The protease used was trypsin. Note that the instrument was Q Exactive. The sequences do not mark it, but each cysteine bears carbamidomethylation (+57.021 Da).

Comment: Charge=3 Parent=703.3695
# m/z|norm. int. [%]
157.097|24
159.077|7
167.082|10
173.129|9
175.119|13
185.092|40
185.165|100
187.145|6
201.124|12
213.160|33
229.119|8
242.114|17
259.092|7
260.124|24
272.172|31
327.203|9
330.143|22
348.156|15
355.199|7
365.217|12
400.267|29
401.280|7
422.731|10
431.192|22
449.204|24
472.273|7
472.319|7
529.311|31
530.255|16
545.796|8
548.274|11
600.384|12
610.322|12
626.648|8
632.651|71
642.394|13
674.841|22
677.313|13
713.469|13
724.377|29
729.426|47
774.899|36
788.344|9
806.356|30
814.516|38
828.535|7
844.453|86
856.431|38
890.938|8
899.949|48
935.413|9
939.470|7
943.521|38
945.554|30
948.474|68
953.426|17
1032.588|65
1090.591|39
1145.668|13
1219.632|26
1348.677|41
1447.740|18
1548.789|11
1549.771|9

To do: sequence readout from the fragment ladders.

The precursor ion (m/z 703.3695, charge 3+) has a neutral mass of 2107.087 Da.

Beginning at water plus a proton (19.018), read the y ions from the C-terminus:
y1 175.119: +156.101 = R
y2 272.172: +97.053 = P
y3 400.267: +128.095 = K
y4 529.311: +129.044 = E
y5 642.394: +113.083 = L/I
y6 729.426: +87.032 = S
y7 844.453: +115.027 = D
y8 943.521: +99.068 = V
y9 1090.591: +147.070 = F
y10 1219.632: +129.041 = E
y11 1348.677: +129.045 = E
y12 1447.740: +99.063 = V
y13 1548.789: +101.049 = T
Whole peptide (MH+) minus the last y ion: 559.30 = an open gap

Result: <gap 559.30>TVEEFVDSLEKPR, incomplete where a mass is shown. Leu and Ile weigh the same, so both are written L.

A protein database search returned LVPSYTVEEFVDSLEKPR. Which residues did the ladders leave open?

LVPSY weighs 559.301, for the gap of 559.30.
Total: 2107.084 Da calculated, 2107.087 Da from the precursor.

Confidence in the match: 99%
Matched peaks:
175.119: y1
272.172: y2
400.267: y3
529.311: y4
642.394: y5
729.426: y6
365.217: y6^2
844.453: y7
422.731: y7^2
943.521: y8
1090.591: y9
545.796: y9^2
1219.632: y10
610.322: y10^2
1348.677: y11
674.841: y11^2
1447.740: y12
724.377: y12^2
1548.789: y13
774.899: y13^2
856.431: y14^2
899.949: y15^2
948.474: y16^2
632.651: y16^3
213.160: b2
890.938: y15-H2O^2
939.470: y16-H2O^2
185.165: a2
157.097: int PS-CO
167.082: int PS-H2O
173.129: int TV-CO
185.092: int PS
201.124: int TV
229.119: int VE
259.092: int EE
330.143: int PSY-H2O
348.156: int PSY
355.199: int EKP
449.204: int PSYT
548.274: int PSYTV
677.313: int PSYTVE
1549.771: y13+i
Further peaks fit a co-eluting peptide: TGTLSMTLQALLR/2 at m/z 702.90, with b2 159.077, b3 260.124, y4 472.319, y5 600.384, y6 713.469, y7 814.516, y8 945.554, y9 1032.588, y10 1145.668